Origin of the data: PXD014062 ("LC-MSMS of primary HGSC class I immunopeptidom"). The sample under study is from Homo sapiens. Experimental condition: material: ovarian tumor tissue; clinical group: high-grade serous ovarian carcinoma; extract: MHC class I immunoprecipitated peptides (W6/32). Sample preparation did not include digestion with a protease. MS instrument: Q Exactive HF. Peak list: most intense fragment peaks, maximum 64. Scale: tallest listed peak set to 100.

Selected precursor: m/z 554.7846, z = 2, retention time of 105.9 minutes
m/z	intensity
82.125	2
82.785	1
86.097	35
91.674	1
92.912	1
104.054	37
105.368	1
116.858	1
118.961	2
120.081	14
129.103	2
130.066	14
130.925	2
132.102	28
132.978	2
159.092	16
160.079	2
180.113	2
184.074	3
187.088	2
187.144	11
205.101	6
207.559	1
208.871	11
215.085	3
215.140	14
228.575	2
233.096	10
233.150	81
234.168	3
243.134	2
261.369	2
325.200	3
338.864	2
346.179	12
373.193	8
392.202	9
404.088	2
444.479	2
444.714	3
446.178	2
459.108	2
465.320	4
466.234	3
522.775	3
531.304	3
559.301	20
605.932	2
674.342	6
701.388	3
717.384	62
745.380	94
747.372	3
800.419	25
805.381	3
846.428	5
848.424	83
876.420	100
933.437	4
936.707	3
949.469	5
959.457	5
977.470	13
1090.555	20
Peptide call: APRSFWMTL, near certain, 99%
Modified residues: none; Elemental formula: C52H77N13O12S; Error: +1.0 ppm; Intensity explained: 80%; Bonds covered: 5 of 8; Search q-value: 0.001; Protein: Nuclear pore complex protein Nup85 (NUP85, Q9BW27); Protein positions: 569-577; Residues whose order the peaks leave open: A1-R3, S4-F5
Assignments: 86.097 [immonium L/I], 104.054 [immonium M], 120.081 [immonium F], 132.102 [y1], 159.092 [immonium W], 205.101 [MT-CO internal], 215.085 [MT-H2O internal], 215.140 [y2-H2O], 233.096 [MT internal], 233.150 [y2], 325.200 [b3], 346.179 [y3-H2O], 373.193 [b6^2+], 531.304 [a5], 559.301 [b5], 674.342 [PRSFW internal], 717.384 [a6], 745.380 [b6], 805.381 [PRSFWM internal], 848.424 [a7], 876.420 [b7], 949.469 [a8], 959.457 [b8-H2O], 977.470 [b8]